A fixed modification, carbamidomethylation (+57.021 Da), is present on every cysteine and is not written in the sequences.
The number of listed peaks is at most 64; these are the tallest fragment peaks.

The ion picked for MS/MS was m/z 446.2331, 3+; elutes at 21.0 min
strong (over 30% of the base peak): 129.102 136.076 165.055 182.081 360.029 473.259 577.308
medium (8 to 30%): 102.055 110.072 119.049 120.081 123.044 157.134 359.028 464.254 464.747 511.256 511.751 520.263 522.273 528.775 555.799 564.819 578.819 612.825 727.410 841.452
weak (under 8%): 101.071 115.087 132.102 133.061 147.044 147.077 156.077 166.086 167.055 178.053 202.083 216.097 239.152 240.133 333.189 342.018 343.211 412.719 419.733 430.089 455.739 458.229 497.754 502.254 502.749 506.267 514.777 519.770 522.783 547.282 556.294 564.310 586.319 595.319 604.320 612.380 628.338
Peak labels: {"136.08": "imm(Y)", "182.08": "y1", "120.08": "b2-NH3 2+", "528.78": "b9 2+", "727.41": "b6", "520.26": "b9-NH3 2+", "841.45": "b7", "102.06": "imm(E)", "464.75": "b8 2+", "455.74": "b8-H2O 2+", "628.34": "b5", "519.77": "b9-H2O 2+", "101.07": "imm(Q)", "412.72": "b7-NH3 2+", "239.15": "b2-NH3", "343.21": "a3"}
Plausible peptides: {"VRDKEVNSQVY": "99%"}
Precursor error: -0.6 ppm
Bonds covered: 6 of 10
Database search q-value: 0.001
Protein's organism: Homo sapiens

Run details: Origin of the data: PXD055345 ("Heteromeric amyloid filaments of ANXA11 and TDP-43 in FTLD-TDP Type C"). Species: Homo sapiens. Conditions of this sample: material: prefrontal cortex, sarkosyl-insoluble filament extract; clinical group: FTLD-TDP type C; extract: sarkosyl-insoluble, chymotrypsin digest; fraction: 1. Proteolysis: chymotrypsin. The spectra come from Q Exactive Plus, and fragmentation was by HCD.